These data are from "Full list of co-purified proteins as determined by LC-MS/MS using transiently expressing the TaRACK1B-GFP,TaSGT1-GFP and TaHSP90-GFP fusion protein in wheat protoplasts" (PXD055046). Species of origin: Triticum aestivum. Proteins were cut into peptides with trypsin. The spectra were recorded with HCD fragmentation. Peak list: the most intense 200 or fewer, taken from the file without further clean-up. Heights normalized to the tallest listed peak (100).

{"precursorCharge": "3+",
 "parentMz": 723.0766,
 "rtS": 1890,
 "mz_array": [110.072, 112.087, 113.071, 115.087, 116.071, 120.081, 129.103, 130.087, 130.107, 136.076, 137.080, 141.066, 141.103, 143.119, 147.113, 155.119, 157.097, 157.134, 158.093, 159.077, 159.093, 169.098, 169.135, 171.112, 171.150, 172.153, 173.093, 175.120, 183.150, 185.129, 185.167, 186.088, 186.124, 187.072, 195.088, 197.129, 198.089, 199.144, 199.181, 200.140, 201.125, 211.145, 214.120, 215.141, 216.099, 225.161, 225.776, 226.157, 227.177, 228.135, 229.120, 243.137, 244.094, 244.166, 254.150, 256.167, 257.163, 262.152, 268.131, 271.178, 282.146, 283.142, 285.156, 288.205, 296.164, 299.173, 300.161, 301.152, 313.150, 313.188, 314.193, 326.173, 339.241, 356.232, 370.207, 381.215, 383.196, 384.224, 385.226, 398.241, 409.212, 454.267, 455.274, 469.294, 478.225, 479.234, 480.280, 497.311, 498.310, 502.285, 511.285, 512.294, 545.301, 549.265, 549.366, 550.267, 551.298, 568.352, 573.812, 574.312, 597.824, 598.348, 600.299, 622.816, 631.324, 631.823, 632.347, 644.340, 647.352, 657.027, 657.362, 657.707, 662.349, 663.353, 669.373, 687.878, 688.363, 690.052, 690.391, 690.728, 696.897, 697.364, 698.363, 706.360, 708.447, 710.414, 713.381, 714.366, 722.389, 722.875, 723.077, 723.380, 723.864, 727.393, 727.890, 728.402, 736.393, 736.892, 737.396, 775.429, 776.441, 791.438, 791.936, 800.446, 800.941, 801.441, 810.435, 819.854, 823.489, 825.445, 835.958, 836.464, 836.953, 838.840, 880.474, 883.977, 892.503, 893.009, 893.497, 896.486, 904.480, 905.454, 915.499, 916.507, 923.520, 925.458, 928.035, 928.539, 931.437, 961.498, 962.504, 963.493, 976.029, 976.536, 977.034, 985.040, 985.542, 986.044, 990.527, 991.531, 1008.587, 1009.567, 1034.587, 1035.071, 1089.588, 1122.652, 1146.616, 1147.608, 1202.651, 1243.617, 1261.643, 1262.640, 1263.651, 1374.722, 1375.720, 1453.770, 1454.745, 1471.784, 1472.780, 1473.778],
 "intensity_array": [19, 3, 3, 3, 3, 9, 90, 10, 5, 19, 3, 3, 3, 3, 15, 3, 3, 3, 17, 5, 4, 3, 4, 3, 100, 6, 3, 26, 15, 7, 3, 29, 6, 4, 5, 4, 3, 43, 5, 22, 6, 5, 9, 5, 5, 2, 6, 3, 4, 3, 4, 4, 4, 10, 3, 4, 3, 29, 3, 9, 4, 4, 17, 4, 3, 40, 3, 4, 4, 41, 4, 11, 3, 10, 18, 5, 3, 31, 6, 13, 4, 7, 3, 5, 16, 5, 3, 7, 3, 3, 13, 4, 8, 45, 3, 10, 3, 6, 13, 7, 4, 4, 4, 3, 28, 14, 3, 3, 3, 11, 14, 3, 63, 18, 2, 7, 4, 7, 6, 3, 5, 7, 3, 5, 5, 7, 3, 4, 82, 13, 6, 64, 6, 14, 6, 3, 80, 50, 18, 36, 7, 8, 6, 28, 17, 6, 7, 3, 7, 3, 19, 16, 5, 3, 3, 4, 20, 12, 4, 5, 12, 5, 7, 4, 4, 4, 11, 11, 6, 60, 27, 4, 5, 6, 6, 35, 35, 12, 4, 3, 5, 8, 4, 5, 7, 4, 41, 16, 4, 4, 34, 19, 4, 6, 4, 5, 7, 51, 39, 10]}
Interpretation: VVNALAKPIDGKGEIIASESR (confidence 99%)
Modifications: none
Chemical formula: C94H163N27O31
Calculated monoisotopic mass: 2166.2008 Da
Share of listed intensity explained: 70%
Ion assignments: 175.120 is y1, 262.152 is y2, 478.225 is y4, 549.265 is y5, 662.349 is y6, 775.429 is y7, 904.480 is y8, 961.498 is y9, 1089.588 is y10, 545.301 is y10^2, 1146.616 is y11, 573.812 is y11^2, 1261.643 is y12, 631.324 is y12^2, 1374.722 is y13, 1471.784 is y14, 736.393 is y14^2, 800.446 is y15^2, 835.958 is y16^2, 892.503 is y17^2, 985.040 is y19^2, 657.027 is y19^3, 1034.587 is y20^2, 690.052 is y20^3, 199.144 is b2, 313.188 is b3, 384.224 is b4, 497.311 is b5, 568.352 is b6, 696.897 is b14^2, 158.093 is y1-NH3, 644.340 is y6-H2O, 622.816 is y12-NH3^2, 1453.770 is y14-H2O, 1454.745 is y14-NH3, 727.393 is y14-H2O^2, 791.438 is y15-H2O^2, 976.029 is y19-H2O^2, 976.536 is y19-NH3^2, 296.164 is b3-NH3, 480.280 is b5-NH3, 171.150 is a2, 356.232 is a4, 723.077 is precursor^3, 141.066 is int. AS-H2O, 157.134 is int. AL-CO, 159.077 is int. AS, 183.150 is int. PI-CO, 185.129 is int. AL, 186.088 is int. NA, 186.124 is int. GK, 187.072 is int. GE, 199.181 is int. II-CO, 200.140 is int. AK, 201.125 is int. ID-CO, 211.145 is int. PI, 214.120 is int. VN, 215.141 is int. EI-CO, 226.157 is int. KP, 227.177 is int. II, 229.120 is int. ID, 243.137 is int. EI, 256.167 is int. ALA, 285.156 is int. VNA, 299.173 is int. NAL, 301.152 is int. DGK, 326.173 is int. PID, 339.241 is int. KPI, 370.207 is int. NALA, 383.196 is int. PIDG, 398.241 is int. VNAL, 454.267 is int. KPID, 511.285 is int. PIDGK, 112.087 is immonium R-NH3, 172.153 is a2 iso1, 314.193 is b3 iso1, 385.226 is b4 iso1, 455.274 is int. KPID iso1, 498.310 is b5 iso1, 550.267 is y5 iso1, 574.312 is y11^2 iso1, 631.823 is y12^2 iso1, 657.362 is y19^3 iso1, 663.353 is y6 iso1, 690.391 is y20^3 iso1, 690.728 is y20^3 iso2, 727.890 is y14-H2O^2 iso1, 736.892 is y14^2 iso1, 737.396 is y14^2 iso2, 791.936 is y15-H2O^2 iso1, 800.941 is y15^2 iso1, 801.441 is y15^2 iso2, 836.464 is y16^2 iso1, 893.009 is y17^2 iso1, 962.504 is y9 iso1, 977.034 is y19-NH3^2 iso1, 985.542 is y19^2 iso1, 986.044 is y19^2 iso2, 1262.640 is y12 iso1, 1263.651 is y12 iso2, 1375.720 is y13 iso1, 1472.780 is y14 iso1, 1473.778 is y14 iso2